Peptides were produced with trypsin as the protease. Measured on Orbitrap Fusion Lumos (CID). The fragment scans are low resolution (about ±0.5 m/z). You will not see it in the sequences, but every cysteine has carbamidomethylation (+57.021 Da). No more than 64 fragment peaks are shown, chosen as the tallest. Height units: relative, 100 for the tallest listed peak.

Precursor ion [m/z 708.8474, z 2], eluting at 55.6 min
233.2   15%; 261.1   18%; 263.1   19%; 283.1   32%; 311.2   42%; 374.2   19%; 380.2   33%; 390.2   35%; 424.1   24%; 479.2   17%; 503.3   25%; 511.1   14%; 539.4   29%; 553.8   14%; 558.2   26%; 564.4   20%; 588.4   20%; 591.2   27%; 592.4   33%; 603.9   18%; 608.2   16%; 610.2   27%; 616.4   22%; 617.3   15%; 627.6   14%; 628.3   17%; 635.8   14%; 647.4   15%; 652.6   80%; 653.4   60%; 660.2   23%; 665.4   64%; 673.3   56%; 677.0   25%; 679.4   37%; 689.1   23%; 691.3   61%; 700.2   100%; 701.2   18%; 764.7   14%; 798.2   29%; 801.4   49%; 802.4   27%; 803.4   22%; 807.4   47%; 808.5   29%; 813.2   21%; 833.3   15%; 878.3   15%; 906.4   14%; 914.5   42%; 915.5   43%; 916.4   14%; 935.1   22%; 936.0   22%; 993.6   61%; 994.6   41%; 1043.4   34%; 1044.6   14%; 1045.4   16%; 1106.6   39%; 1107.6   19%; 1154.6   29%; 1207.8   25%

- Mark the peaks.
  a2 (283.1) | b2 (311.2) | b3 (424.1) | y9^2 (553.8) | y4 (564.4) | b5-18 (592.4) | b5 (610.2) | y5 (679.4) | prec-18^2 (700.2) | y6 (807.4) | y6 M+1 (808.5) | y7 (906.4) | y8 (993.6) | y8 M+1 (994.6) | y9 (1106.6) | y9 M+1 (1107.6)

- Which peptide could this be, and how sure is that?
  FYLSVQDELM(ox)R (99%)

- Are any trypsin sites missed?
  The peptide contains none.

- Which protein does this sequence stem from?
  Protein translocase subunit SecA (secA, U1GM93), residues 581 to 591.

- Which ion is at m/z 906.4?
  The peak at m/z 906.4 belongs to y7, i.e. the last 7 residues (VQDELMR), charge 1+.

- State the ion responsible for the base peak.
  mz=700.2; ion=prec-18^2; description=the whole peptide after loss of water